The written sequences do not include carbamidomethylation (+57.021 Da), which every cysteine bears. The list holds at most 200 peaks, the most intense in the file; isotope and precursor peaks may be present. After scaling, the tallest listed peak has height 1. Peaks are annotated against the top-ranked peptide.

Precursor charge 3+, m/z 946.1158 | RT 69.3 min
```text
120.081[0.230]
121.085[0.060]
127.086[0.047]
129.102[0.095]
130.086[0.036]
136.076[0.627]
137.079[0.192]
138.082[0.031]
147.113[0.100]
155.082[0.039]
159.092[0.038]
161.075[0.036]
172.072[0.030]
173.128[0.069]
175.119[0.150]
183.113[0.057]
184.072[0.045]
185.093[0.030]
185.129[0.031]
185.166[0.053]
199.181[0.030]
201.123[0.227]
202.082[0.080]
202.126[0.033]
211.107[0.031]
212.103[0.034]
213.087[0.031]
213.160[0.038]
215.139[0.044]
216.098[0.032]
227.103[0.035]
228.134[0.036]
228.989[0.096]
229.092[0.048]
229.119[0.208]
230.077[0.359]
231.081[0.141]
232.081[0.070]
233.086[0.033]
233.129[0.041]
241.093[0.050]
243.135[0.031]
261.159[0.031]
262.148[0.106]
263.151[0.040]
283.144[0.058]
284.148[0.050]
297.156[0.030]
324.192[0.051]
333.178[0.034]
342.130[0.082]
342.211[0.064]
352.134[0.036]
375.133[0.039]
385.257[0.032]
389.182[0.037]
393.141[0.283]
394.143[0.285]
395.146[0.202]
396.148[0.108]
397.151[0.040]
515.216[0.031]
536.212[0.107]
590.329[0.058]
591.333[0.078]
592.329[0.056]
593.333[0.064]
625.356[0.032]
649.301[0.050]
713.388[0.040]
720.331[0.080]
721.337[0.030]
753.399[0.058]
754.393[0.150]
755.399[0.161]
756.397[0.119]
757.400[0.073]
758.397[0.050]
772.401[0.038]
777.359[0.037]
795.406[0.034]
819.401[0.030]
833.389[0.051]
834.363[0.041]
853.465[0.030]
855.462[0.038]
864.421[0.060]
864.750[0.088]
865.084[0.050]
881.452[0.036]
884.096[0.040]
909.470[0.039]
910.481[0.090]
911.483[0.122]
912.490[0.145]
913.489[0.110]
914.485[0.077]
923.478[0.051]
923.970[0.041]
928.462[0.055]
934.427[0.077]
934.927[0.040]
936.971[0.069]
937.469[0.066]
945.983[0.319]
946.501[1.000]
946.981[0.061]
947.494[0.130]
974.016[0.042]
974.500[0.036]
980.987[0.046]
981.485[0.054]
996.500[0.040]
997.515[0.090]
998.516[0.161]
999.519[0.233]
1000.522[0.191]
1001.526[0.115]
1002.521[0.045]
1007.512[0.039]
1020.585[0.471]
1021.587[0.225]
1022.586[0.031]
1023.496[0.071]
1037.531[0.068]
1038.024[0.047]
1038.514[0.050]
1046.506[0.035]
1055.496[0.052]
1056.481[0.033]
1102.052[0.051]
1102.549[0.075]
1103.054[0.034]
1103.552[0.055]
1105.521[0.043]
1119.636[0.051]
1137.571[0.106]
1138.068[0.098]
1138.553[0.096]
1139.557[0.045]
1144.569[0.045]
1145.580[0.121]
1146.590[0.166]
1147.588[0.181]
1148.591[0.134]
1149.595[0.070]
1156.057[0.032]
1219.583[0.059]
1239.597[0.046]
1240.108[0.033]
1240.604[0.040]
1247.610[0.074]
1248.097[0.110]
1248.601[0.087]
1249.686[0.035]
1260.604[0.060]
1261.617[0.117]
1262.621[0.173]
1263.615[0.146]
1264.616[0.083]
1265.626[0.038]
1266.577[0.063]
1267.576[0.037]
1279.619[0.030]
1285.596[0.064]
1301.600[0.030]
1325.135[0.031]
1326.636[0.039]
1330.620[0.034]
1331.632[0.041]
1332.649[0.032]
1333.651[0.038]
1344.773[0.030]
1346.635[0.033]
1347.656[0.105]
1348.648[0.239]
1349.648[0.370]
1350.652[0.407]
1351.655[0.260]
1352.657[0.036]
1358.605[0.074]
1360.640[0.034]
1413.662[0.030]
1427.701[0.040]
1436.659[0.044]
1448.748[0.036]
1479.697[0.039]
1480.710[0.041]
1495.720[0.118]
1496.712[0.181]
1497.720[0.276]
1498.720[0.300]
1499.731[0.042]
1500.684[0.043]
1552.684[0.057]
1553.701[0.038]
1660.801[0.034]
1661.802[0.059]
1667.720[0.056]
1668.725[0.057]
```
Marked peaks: 147.113 [y1+]; 536.212 [y5+]; 649.301 [y6+]; 720.331 [y7+]; 819.401 [y8+]; 1023.496 [y10+]; 1301.600 [y12+]; 1358.605 [y13+]; 1552.684 [y15+]; 1667.720 [y16+]; 834.363 [y16++]; 934.427 [y18++]; 1055.496 [y20++]; 1248.097 [y24++]; 229.119 [b2+]; 129.102 [y1-H2O+]; 130.086 [y1-NH3+]; 211.107 [b2-H2O+]; 324.192 [b3-H2O+]; 1279.619 [b25-NH3++]; 201.123 [a2+]; 228.134 [int(LGG)]; 393.141 [int(GYDG)]; 120.081 [imm(F)]; 136.076 [imm(Y)]; 121.085 [imm(F) isotope]; 202.126 [a2+ isotope]; 721.337 [y7+ isotope]; 934.927 [y18++ isotope]; 1248.601 [y24++ isotope]; 1668.725 [y16+ isotope]
ID: EVIANTVELTVN[+0.9840]GHGYDGFVALGGCDK - probable, 90%
Formula: C123H190N32O43S; Precursor error: -4.6 ppm; Cleavages seen: 14 of 26; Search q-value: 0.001; Order not fixed by the main ion series: E1-V2, A4-V7, E8-L9, T10-V11, G13-H14, Y16-D17, G18-F19, G23-D26

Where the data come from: Sample details: organism: Metallosphaera javensis and Candidatus Micrarchaeota ARM-1; material: whole cells; treatment: co-culture with symbiont ARM-1. The protease used was trypsin. Acquisition details: instrument Orbitrap Exploris 480, fragmentation HCD.